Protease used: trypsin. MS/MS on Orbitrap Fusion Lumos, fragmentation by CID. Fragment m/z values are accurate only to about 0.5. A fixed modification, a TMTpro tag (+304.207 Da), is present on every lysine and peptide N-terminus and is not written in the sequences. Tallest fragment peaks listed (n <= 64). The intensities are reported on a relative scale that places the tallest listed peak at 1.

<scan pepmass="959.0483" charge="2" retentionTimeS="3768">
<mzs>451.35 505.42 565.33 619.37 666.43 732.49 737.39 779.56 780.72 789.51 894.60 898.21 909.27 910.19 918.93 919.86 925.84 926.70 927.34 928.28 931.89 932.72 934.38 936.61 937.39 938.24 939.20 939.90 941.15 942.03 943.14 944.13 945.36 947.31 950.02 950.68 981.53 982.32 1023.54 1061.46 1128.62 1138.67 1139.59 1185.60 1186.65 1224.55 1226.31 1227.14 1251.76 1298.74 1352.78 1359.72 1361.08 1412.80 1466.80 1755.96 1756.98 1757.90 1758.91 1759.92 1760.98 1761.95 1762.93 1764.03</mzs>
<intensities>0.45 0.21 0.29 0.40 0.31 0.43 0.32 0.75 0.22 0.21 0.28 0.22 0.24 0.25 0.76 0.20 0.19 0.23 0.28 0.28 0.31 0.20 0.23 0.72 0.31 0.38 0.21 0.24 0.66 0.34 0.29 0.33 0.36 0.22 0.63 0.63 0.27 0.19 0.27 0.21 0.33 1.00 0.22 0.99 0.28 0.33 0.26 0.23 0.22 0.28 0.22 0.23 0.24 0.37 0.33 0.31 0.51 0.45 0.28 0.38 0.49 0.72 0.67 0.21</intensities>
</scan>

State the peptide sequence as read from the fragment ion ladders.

Given a precursor m/z of 959.0483 and a charge of 2+, the neutral mass equals 1916.082 Da.

y series, C-terminal residue first, counted from water plus a proton (19.018):
y1 451.35: +432.33 = K(+304.21)
y2 565.33: +113.98 = N
y3 666.43: +101.10 = T
y4 779.56: +113.13 = L/I
y5 894.60: +115.04 = D
y6 981.53: +86.93 = S
y7 1128.62: +147.09 = F
y8 1185.60: +56.98 = G
y9 1298.74: +113.14 = L/I
y10 1412.80: +114.06 = N
How far from the last y ion to MH+? 504.29 = possibly A + E, or C + P, or L/I + S, or T + V, after taking off the terminal +304.21

From a start of one proton (1.007), the b ions read from the N-terminal end:
b2 505.42: +504.41 = possibly A + E, or C + P, or L/I + S, or T + V, after taking off the terminal +304.21
b3 619.37: +113.95 = N
b4 732.49: +113.12 = L/I
b5 789.51: +57.02 = G
b6 936.61: +147.10 = F
b7 1023.54: +86.93 = S
b8 1138.67: +115.13 = D
b9 1251.76: +113.09 = L/I
b10 1352.78: +101.02 = T
b11 1466.80: +114.02 = N
MH+ minus water minus the last b ion: 432.28 = K(+304.21)

Reading, N- to C-terminus: <504.41>NLGFSDLTNK (unresolved stretches are given as masses). Read L as L or I.

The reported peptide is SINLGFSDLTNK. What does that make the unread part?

[+304.2071]-SI weighs 504.323, for the gap of 504.41.
The whole peptide comes to 1916.086 Da, against 1916.082 measured.

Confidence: confident, 99%
Explained peaks: {"451.35": "y1+", "505.42": "b2+", "565.33": "y2+", "619.37": "b3+", "666.43": "y3+", "732.49": "b4+", "779.56": "y4+", "780.72": "y4+ M+1", "789.51": "b5+", "894.60": "y5+", "936.61": "b6+", "950.02": "precursor-H2O++", "981.53": "y6+", "1023.54": "b7+", "1128.62": "y7+", "1138.67": "b8+", "1139.59": "b8+ M+1", "1185.60": "y8+", "1186.65": "y8+ M+1", "1251.76": "b9+", "1298.74": "y9+", "1352.78": "b10+", "1412.80": "y10+", "1466.80": "b11+"}